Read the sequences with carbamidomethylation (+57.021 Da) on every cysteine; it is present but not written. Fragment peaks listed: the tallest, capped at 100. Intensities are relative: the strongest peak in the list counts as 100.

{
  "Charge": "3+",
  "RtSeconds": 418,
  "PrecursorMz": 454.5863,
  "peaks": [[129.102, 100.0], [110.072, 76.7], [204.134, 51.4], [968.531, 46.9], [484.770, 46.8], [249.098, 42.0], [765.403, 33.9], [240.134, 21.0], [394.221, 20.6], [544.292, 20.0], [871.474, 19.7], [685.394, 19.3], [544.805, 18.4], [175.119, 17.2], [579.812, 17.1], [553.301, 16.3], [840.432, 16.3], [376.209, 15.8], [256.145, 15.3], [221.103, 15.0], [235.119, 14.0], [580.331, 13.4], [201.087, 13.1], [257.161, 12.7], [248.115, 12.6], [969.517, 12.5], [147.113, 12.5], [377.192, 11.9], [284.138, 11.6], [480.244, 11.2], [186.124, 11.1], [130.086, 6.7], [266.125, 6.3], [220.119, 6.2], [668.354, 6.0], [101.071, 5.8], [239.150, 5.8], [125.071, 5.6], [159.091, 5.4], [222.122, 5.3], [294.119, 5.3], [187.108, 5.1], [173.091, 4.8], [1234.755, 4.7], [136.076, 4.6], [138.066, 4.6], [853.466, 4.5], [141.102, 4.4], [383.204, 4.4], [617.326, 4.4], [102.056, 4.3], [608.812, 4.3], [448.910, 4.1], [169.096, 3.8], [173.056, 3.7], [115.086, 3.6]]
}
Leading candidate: KQHPWIRPDGK (confidence 0.99)
Modified residues: none; Molecular formula: C62H96N20O15; Theoretical neutral mass: 1360.7364 Da; Error: +0.5 ppm; Explained intensity: 73%; Bonds covered: 7 of 10; Measured neutral mass: 1360.737 Da
Matched peaks: 101.07 [imm(Q)], 110.07 [imm(H)], 129.10 [y1-H2O], 130.09 [y1-NH3], 147.11 [y1], 159.09 [imm(W)], 173.06 [internal DG], 186.12 [y2-H2O], 187.11 [y2-NH3], 204.13 [y2], 235.12 [internal HP], 239.15 [b2-H2O], 240.13 [b2-NH3], 256.15 [internal PW-CO], 257.16 [b2], 266.13 [internal QH], 284.14 [internal PW], 376.21 [b3-H2O], 377.19 [b3-NH3], 394.22 [b3], 448.91 [precursor-NH3+++], 484.77 [y8++], 544.29 [y9-H2O++], 553.30 [y9++], 579.81 [b9++], 608.81 [y10-NH3++], 617.33 [y10++], 685.39 [y6], 765.40 [internal PWIRPD], 853.47 [y7-H2O], 871.47 [y7], 968.53 [y8]

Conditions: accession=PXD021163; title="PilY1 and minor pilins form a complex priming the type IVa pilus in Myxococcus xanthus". Sample organism: Myxococcus xanthus DK 1622. Conditions of this sample: strain: DK1622 derivative. Digested with trypsin. Spectrometer: Q Exactive.